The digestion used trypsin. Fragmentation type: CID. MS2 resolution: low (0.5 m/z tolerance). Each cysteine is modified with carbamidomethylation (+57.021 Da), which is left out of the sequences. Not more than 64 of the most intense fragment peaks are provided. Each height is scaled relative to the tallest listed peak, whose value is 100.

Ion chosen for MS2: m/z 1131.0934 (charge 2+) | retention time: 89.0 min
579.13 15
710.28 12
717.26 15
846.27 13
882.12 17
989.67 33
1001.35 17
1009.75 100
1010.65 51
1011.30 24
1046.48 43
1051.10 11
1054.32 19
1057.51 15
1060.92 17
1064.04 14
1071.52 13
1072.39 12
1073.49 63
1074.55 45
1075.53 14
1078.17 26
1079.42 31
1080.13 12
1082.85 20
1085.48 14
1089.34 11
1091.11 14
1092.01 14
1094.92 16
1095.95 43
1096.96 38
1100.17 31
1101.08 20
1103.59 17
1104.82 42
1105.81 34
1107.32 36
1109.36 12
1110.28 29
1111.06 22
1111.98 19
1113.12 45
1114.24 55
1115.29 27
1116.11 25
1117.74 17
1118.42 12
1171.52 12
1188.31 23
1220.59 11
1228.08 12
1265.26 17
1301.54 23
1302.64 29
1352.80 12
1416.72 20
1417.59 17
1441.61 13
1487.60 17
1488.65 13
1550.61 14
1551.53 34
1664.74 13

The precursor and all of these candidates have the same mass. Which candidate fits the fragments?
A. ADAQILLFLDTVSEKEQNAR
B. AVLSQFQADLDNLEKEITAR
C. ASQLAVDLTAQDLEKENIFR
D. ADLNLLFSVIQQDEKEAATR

AVLSQFQADLDNLEKEITAR, candidate B. Matched b and y ions stand at 4 for A, 12 for B, 2 for C and 1 for D.

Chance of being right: 99%
Peaks accounted for: y6 at 717.26, y7 at 846.27, y15++ at 882.12, y17++ at 989.67, y18++ at 1046.48, y9 or b10 at 1073.49, y19++ at 1095.95, b11-NH3 or y10-NH3 at 1171.52, y10 or b11 at 1188.31, y11 at 1301.54, b12 at 1302.64, y12 at 1416.72, y12 isotope at 1417.59, y13 at 1487.60, y13 isotope at 1488.65